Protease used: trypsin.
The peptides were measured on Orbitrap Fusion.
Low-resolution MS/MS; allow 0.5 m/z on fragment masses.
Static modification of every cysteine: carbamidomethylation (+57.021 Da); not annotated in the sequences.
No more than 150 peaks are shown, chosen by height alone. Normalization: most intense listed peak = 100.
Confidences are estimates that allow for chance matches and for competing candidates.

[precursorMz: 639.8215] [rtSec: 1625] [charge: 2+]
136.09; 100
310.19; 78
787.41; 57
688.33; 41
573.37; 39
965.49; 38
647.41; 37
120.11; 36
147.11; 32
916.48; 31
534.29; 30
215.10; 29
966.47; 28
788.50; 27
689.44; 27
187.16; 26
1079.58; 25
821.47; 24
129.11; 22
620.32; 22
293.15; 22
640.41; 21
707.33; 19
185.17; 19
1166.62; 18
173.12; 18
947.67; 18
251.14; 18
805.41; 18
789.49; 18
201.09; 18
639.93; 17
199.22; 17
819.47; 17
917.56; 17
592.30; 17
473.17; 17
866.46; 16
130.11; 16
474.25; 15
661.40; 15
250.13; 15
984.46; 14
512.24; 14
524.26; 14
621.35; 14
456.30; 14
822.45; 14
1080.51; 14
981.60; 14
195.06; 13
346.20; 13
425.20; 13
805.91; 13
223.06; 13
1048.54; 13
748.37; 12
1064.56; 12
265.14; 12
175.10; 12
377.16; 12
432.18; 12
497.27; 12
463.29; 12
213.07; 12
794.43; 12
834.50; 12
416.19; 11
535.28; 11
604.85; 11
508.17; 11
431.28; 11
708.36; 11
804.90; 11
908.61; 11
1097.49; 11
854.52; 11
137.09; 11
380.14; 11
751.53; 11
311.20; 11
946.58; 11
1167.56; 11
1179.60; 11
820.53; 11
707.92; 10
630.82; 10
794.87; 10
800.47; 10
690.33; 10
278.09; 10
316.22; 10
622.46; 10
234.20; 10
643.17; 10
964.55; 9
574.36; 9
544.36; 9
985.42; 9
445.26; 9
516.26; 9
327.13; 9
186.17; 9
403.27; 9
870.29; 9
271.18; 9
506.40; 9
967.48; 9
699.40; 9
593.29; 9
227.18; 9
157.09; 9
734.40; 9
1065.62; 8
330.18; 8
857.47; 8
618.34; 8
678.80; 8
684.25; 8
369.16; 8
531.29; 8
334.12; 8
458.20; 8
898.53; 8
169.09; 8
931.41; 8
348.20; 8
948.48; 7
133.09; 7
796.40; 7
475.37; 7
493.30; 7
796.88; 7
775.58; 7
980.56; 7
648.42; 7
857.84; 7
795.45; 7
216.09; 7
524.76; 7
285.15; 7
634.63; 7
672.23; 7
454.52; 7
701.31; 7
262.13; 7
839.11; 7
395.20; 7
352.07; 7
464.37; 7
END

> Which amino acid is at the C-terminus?
Lysine (K)

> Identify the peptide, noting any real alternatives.
1. VDVGNFLADNSK [99%]

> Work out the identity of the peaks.
120.11 -> Imm-F; 129.11 -> y1-H2O; 147.11 -> y1; 187.16 -> a2; 215.10 -> b2; 234.20 -> y2; 330.18 -> y3-H2O; 348.20 -> y3; 445.26 -> y4-H2O; 463.29 -> y4; 516.26 -> y5-H2O; 534.29 -> y5; 535.28 -> y5 13C; 630.82 -> parent-H2O++; 647.41 -> y6; 648.42 -> y6 13C; 794.43 -> y7; 931.41 -> b9; 965.49 -> y9; 966.47 -> y9 13C; 1064.56 -> y10; 1065.62 -> y10 13C; 1179.60 -> y11

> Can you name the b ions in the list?
b2 and b9.